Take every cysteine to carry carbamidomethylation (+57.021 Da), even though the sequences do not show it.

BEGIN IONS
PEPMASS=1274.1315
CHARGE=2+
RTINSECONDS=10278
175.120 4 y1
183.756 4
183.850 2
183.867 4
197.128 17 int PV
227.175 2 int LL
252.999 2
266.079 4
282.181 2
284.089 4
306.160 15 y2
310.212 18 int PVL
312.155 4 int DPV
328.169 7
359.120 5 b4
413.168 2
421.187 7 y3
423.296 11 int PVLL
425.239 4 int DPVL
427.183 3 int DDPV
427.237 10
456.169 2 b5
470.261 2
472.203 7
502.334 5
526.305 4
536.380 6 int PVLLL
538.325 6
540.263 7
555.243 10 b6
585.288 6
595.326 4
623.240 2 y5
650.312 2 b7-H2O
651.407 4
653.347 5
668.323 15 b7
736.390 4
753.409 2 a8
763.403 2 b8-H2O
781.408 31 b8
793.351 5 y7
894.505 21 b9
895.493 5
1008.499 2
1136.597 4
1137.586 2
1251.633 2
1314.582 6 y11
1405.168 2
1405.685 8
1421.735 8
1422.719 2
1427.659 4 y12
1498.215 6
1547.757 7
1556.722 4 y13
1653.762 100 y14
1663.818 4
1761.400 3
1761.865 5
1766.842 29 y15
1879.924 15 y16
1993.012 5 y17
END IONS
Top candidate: GADDPVLLLPELCFLTGLSDDMR - 0.99
Mods: only the fixed ones
Chemical formula: C111H179N27O37S2
Calculated mass: 2546.2397 Da
Cleavages seen: 14 of 22
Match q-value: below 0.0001

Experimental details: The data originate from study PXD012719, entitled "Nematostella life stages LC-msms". The sample analysed here came from Nematostella vectensis. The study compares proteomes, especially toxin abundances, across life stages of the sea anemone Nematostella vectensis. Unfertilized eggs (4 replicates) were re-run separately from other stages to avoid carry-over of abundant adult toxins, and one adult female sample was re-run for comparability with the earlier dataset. The digestion used trypsin. Note that the data were acquired on Q Exactive with HCD fragmentation.